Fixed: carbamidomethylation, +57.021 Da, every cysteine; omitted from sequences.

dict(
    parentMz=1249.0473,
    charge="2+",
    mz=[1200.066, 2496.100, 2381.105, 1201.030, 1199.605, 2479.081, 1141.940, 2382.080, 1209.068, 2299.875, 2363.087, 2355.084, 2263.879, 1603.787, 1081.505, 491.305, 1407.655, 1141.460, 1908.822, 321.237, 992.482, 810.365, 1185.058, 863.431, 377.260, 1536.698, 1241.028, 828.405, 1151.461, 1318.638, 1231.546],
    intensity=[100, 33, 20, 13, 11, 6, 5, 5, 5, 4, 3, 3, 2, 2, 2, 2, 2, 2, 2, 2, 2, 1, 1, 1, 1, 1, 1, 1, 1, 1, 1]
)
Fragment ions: 377.260 = y3, 491.305 = y4, 810.365 = b7, 863.431 = y7, 992.482 = y8, 1081.505 = b10, 1141.460 = y9-H2O, 1200.066 = precursor-H3PO4^2, 1318.638 = y12-H3PO4, 1407.655 = b14-H3PO4, 1536.698 = b15-H3PO4, 1908.822 = b18-H3PO4
Plausible peptides:
1) SR(+6.02)EQSSEAAETGVS(+79.97)ENEENPVR(+6.02)	65%
2) SR(+6.02)EQSSEAAET(+79.97)GVSENEENPVR(+6.02)	25%
The site of the modification is ambiguous.
Protein's organism: Homo sapiens

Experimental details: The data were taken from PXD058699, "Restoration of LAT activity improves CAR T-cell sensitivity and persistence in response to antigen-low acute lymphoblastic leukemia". Species sampled: Homo sapiens. Digestion protease: trypsin. The mass spectrometer used for acquisition was Q Exactive HF-X. Fragment m/z values are singly charged equivalents where a charge could be assigned, and as recorded otherwise.